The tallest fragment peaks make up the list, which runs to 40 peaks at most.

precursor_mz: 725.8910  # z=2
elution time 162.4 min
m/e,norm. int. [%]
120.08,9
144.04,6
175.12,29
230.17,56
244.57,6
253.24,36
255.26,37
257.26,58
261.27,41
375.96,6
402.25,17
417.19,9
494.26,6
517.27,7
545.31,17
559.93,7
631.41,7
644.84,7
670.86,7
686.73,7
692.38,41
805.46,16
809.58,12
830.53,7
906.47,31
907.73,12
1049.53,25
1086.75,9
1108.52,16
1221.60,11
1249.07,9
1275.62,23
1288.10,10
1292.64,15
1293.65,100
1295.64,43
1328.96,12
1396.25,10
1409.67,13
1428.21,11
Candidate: [TMT6plex]-LSDFLEDNIR (99%)
PTMs: a TMT 6/10/11-plex tag on the N-terminus
Molecular formula: C61[13C]4H104N15[15N]O21
Precursor mass error: +0.6 ppm
Bonds covered: 7 of 9
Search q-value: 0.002
Neutral mass: 1449.767 Da
Order taken from the database: S2-D3, N8-I9
Fragment matches: 120.08 is F immonium, 175.12 is y1, 230.17 is intact tag, 402.25 is y3, 517.27 is y4, 545.31 is b3, 692.38 is b4, 805.46 is b5, 906.47 is y7, 1049.53 is b7, 1108.52 is y9

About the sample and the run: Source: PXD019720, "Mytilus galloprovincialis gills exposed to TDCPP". Biological source: Mytilus galloprovincialis. enzyme=trypsin. Instrument of acquisition: LTQ Orbitrap Elite.